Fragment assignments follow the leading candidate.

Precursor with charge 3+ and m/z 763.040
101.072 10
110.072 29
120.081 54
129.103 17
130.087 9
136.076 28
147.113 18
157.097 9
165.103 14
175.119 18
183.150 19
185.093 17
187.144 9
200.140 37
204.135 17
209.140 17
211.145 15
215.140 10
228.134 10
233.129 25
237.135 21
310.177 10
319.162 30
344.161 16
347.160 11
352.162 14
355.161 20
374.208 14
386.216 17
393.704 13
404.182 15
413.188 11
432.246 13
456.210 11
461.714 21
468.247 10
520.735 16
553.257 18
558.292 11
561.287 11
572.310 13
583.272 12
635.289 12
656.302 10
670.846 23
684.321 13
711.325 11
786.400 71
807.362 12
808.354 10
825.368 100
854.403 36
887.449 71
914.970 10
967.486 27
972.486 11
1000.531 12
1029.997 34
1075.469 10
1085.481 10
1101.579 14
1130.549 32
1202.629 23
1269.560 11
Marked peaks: 147.11 [y1 +K]; 204.14 [y2 +G]; 319.16 [y3 +N[Deamidated]]; 432.25 [y4 +I]; 561.29 [y5 +E]; 786.40 [y7 +PQ]; 393.70 [y7^2]; 887.45 [y8 +T]; 1000.53 [y9 +I]; 1101.58 [y10 +T]; 1202.63 [y11 +T]; 237.14 [b2 +HV]; 553.26 [b5 +NMA]; 711.33 [b7 +GT]; 825.37 [b8 +N]; 413.19 [b8^2]; 461.71 [b9^2 +P]; 1085.48 [b10 +Y]; 129.10 [y1-18]; 130.09 [y1-17]; 347.16 [b7-18^2]; 807.36 [b8-18]; 404.18 [b8-18^2]; 1269.56 [b12-18]; 635.29 [b12-18^2]; 209.14 [a2]; 187.14 [int. TI-28]; 215.14 [int. TI]; 355.16 [int. PQE]; 456.21 [int. TPQE]; 468.25 [int. PQEI]; 583.27 [int. PQEIN[Deamidated]]; 101.07 [imm(Q)]; 110.07 [imm(H)]; 136.08 [imm(Y)]
Rank 1: HVNMAGTNPYTTITPQEIN[Deamidated]GK, probability 99%
Modified residues: deamidation on N19 | Molecular formula: C98H155N27O34S | Explained intensity: 57% | Cleavages seen: 15 of 20 | Order not fixed by the main ion series: H1-V2, N3-A5, G6-T7, P15-Q16

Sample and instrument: Sample from Homo sapiens. The sample: material: kidney tissue; method: LC-MS/MS, Q Exactive HF. The experiment used HCD for fragmentation.